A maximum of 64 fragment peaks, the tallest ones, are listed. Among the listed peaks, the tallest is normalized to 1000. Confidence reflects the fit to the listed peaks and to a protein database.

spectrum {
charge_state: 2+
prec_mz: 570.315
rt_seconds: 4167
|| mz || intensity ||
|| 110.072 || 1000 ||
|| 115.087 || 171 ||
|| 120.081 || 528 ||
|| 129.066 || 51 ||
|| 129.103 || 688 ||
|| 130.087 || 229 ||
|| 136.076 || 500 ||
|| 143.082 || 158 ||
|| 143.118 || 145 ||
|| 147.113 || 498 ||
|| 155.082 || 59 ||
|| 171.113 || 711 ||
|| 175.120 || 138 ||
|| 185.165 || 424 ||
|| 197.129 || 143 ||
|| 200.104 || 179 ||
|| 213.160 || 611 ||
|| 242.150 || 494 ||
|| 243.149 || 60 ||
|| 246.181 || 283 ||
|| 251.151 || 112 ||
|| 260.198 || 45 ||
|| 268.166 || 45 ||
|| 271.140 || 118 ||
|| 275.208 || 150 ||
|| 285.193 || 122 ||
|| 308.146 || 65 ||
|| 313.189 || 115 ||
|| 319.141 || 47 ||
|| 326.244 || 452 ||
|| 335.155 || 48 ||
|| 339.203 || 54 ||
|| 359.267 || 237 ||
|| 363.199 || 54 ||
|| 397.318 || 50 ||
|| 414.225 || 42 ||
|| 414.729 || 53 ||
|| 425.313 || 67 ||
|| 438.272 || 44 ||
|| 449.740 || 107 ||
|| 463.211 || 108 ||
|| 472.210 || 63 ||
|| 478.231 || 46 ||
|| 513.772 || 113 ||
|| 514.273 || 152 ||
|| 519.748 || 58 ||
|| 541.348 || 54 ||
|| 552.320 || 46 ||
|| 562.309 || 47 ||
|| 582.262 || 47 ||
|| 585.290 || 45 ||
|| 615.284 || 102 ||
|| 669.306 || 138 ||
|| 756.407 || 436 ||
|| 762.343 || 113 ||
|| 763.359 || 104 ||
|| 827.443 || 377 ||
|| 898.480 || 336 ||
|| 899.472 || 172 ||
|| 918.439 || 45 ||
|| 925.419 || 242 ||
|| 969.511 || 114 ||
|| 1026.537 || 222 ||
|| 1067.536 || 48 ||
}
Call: LGAAAGFNYKK - near certain
Modifications: none; Formula: C53H82N14O14; Calculated mass: 1138.6135 Da; Explained intensity: 55%; From protein: Quinone oxidoreductase PIG3 (TP53I3, Q53FA7); Location: 184-194; Observed mass: 1138.615 Da; Residues the ladder does not order: G6-F7
Ion assignments: internal AA-CO (115.087), Imm-F (120.081), internal GA (129.066), y1-H2O (129.103), y1-NH3 (130.087), Imm-Y (136.076), internal AA (143.082), a2 (143.118), y1 (147.113), b2 (171.113), internal GAA (200.104), b3 (242.150), internal GAAA (271.140), y2 (275.208), a4 (285.193), b4 (313.189), internal GFN (319.141), y7 2+ (414.225), y3 (438.272), y8 2+ (449.740), y10 2+ (513.772), y4 (552.320), y6 (756.407), y7 (827.443), y8 (898.480), y9 (969.511), y10 (1026.537)

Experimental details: The analysed material came from Homo sapiens. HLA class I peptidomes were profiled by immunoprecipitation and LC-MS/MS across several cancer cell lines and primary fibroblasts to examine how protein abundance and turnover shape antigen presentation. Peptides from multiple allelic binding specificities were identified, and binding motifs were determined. Sample details: material: cells; extract: HLA class I bound peptides (immunoprecipitation); fraction: SCX fraction 3. Precursor fragmentation: HCD.